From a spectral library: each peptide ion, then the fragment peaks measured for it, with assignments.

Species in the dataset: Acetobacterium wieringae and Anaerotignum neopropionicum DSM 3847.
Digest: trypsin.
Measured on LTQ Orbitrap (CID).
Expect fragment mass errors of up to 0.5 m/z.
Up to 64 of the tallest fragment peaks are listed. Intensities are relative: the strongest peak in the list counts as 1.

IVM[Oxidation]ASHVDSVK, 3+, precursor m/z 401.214
1. 128.93  0.03
2. 174.95  0.05
3. 185.04  0.05
4. 192.36  0.02
5. 208.75  0.01
6. 213.12  0.06 = b2
7. 223.00  0.01
8. 225.68  0.01
9. 226.93  0.02
10. 254.29  0.02
11. 257.09  0.01
12. 341.29  0.02
13. 343.98  0.02
14. 360.20  0.01
15. 363.68  0.02
16. 369.75  0.02
17. 373.28  0.03
18. 376.61  0.02
19. 379.37  0.05
20. 380.28  0.03
21. 383.42  0.06
22. 384.93  0.03
23. 386.18  0.04 = y7++
24. 387.62  0.02
25. 389.20  0.03
26. 389.90  0.01
27. 392.20  0.05
28. 395.16  0.03
29. 416.21  0.02
30. 422.05  0.13 = y8++
31. 423.29  0.01
32. 431.72  0.03
33. 437.56  0.02
34. 438.69  0.01
35. 443.39  0.03
36. 444.11  0.02
37. 446.32  0.03
38. 453.94  0.01
39. 457.47  0.03
40. 463.11  0.06
41. 463.87  0.05
42. 472.19  0.02
43. 473.07  0.03
44. 475.48  0.02
45. 476.14  0.01
46. 478.50  0.02
47. 481.20  0.04
48. 482.62  0.02
49. 486.25  0.05
50. 487.31  0.03
51. 491.53  0.01
52. 495.44  1.00 = y9++
53. 496.24  0.02
54. 497.52  0.02
55. 518.82  0.02
56. 529.58  0.02
57. 544.81  0.17 = y10++
58. 545.54  0.07
59. 546.98  0.01
60. 558.43  0.02
61. 559.44  0.02
62. 576.36  0.02
63. 610.20  0.01
64. 801.48  0.01
Certainty: high, 98%

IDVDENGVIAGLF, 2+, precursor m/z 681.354
1. 336.19  0.07 = y3
2. 355.20  0.06
3. 391.55  0.10
4. 392.31  0.07
5. 407.09  0.13 = y4
6. 442.46  0.08
7. 490.32  0.07
8. 511.34  0.07
9. 520.25  0.53 = y5
10. 525.96  0.07
11. 542.15  0.09
12. 572.17  0.09 = b5
13. 590.02  0.06
14. 598.61  0.59
15. 611.85  0.16
16. 612.81  1.00
17. 646.17  0.41
18. 646.92  0.08
19. 656.99  0.07
20. 659.86  0.06
21. 663.42  0.09
22. 667.85  0.06
23. 669.20  0.08 = b6-NH3
24. 669.97  0.08
25. 671.69  0.15
26. 711.11  0.05
27. 740.64  0.06
28. 748.44  0.18
29. 772.43  0.11
30. 782.54  0.06
31. 783.54  0.08
32. 784.32  0.15
33. 790.31  0.20 = y8
34. 801.60  0.06
35. 824.31  0.10 = b8-H2O
36. 825.30  0.21 = b8-NH3
37. 833.47  0.13
38. 839.17  0.22
39. 839.97  0.05
40. 842.19  0.81 = b8
41. 874.70  0.06
42. 883.33  0.17
43. 884.43  0.13
44. 885.49  0.09
45. 917.74  0.39
46. 918.64  0.73
47. 919.83  0.09
48. 947.36  0.08
49. 952.33  0.06
50. 955.39  0.65 = b9
51. 968.33  0.13
52. 969.05  0.44
53. 970.09  0.14
54. 1008.52  0.08 = b10-H2O
55. 1009.45  0.06
56. 1018.03  0.11
57. 1018.86  0.06
58. 1019.62  0.06
59. 1026.32  0.46 = b10
60. 1034.32  0.13 = y10
61. 1065.27  0.05 = b11-H2O
62. 1066.38  0.07 = b11-NH3
63. 1083.49  0.40 = b11
64. 1196.41  0.36 = b12
Certainty: high, 99%

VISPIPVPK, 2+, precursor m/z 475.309
1. 165.95  0.01
2. 185.12  0.08 = a2
3. 197.25  0.01
4. 213.11  0.19 = b2
5. 234.14  0.01
6. 243.67  0.01
7. 244.38  0.02
8. 296.06  0.02
9. 297.17  0.02
10. 300.32  0.07 = b3
11. 318.79  0.02
12. 337.42  0.21
13. 352.63  0.02
14. 360.38  0.09 = y7-H2O++
15. 361.21  0.07
16. 361.92  0.02
17. 369.40  0.24 = y7++ or a4
18. 370.32  0.09
19. 375.27  0.12
20. 393.82  0.07
21. 417.78  0.02
22. 423.95  0.03
23. 440.47  0.01
24. 457.20  0.01
25. 462.72  0.01
26. 466.30  0.77 = prec-H2O++
27. 506.02  0.01
28. 510.39  0.01
29. 546.23  0.02
30. 553.79  0.08
31. 554.74  0.36
32. 555.41  0.03
33. 576.23  0.03
34. 589.35  0.01
35. 590.48  0.07 = b6-NH3
36. 593.50  0.05
37. 629.15  0.24
38. 629.98  0.03
39. 636.30  0.02
40. 640.77  0.01
41. 650.50  0.18 = y6
42. 673.52  0.15
43. 674.40  0.05
44. 705.94  0.02
45. 706.57  0.03 = b7
46. 719.40  0.01
47. 737.38  1.00 = y7
48. 749.25  0.06
49. 750.33  0.03
50. 818.47  0.01
Certainty: high, 99%